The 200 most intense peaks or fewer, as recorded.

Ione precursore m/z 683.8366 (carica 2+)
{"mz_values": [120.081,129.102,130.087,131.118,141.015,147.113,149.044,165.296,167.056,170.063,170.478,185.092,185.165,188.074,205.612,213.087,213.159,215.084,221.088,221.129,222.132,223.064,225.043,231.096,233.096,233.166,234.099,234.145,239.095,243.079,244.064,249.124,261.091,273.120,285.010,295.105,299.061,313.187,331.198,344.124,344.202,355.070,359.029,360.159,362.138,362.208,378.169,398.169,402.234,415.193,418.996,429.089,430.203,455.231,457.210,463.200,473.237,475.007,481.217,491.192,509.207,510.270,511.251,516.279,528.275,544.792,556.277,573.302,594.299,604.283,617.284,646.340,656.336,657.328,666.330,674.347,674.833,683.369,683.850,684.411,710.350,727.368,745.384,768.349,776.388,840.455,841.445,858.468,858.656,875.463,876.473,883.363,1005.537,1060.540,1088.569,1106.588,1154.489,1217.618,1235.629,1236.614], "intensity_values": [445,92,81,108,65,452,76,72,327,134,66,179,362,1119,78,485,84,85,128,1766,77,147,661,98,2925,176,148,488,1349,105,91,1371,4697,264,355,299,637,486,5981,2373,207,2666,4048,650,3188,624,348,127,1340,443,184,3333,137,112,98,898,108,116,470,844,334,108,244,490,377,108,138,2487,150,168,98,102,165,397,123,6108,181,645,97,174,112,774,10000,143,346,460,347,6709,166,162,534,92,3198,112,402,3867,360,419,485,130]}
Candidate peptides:
1. METFLATGNAPSK: high
Modified residues: none | Calculated mass: 1365.6599 Da | Precursor mass error: -0.9 ppm | Cleavages seen: 12 of 12 | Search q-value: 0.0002 | Organism: Trichoplusia ni | Observed mass: 1365.659 Da | Order not shown by the fragments: none
Assigned peaks:
147.113 → y1 +K
234.145 → y2 +S
331.198 → y3 +P
402.234 → y4 +A
516.279 → y5 +N
573.302 → y6 +G
674.347 → y7 +T
745.384 → y8 +A
858.468 → y9 +L
1005.537 → y10 +F
1106.588 → y11 +T
1235.629 → y12 +E
261.091 → b2 +ME
362.138 → b3 +T
509.207 → b4 +F
129.102 → y1-H2O
130.087 → y1-NH3
313.187 → y3-H2O
556.277 → y6-NH3
656.336 → y7-H2O
727.368 → y8-H2O
840.455 → y9-H2O
841.445 → y9-NH3
1088.569 → y11-H2O
544.792 → y11-H2O²⁺
1217.618 → y12-H2O
243.079 → b2-H2O
344.124 → b3-H2O
491.192 → b4-H2O
604.283 → b5-H2O
233.096 → a2
674.833 → precursor-H2O²⁺
185.092 → internal PS
213.087 → internal ET-H2O
221.129 → internal TF-CO
231.096 → internal ET
249.124 → internal TF
273.120 → internal TGN
360.159 → internal ETF-H2O
362.208 → internal TFL
378.169 → internal ETF
120.081 → imm F
222.132 → internal TF-CO+i
234.099 → a2+i

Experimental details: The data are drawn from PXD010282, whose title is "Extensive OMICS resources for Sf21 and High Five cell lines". Species in the dataset: Spodoptera frugiperda and Trichoplusia ni. Sample conditions: strain: High Five; material: cells; extract: tryptic peptides, high pH reversed-phase prefractionated; method: MaxQuant Andromeda peak list, HCD FTMS. The enzyme used for digestion was trypsin. Note that fragments of known charge are reported as if singly charged.